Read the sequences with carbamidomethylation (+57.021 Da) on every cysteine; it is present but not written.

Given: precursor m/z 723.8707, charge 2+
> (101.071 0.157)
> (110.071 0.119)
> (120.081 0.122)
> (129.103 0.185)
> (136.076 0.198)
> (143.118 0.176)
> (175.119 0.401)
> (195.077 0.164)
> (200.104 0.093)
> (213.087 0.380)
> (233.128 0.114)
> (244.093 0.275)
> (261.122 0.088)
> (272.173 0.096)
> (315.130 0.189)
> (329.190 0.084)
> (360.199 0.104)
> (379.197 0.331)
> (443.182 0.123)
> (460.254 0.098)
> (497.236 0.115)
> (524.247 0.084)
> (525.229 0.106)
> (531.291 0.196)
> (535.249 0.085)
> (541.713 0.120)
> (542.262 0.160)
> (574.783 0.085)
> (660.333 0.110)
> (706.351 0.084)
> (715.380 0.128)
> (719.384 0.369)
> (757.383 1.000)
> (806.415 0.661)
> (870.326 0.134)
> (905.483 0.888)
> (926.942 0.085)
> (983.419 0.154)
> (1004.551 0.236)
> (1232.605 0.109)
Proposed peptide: AGADQVVSPYVAGGR
Estimated confidence: 99%
Monoisotopic mass: 1445.7263 Da
Matched intensity: 49%
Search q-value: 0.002
Precursor neutral mass: 1445.727 Da
Peptide ends: one end was not made by the enzyme
Labelled peaks:
101.071  a2
136.076  imm Y
175.119  y1
200.104  b3
233.128  internal PY-CO
244.093  internal DQ
261.122  internal PY
315.130  b4
360.199  y4
524.247  b6-H2O
525.229  b6-NH3
542.262  b6
719.384  y7
806.415  y8
905.483  y9
1004.551  y10

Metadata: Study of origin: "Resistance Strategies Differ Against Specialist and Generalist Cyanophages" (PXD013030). The sample: organism: Synechococcus; treatment: cyanophage infection. For digestion, trypsin was used. Instrument: Q Exactive (fragmentation by HCD).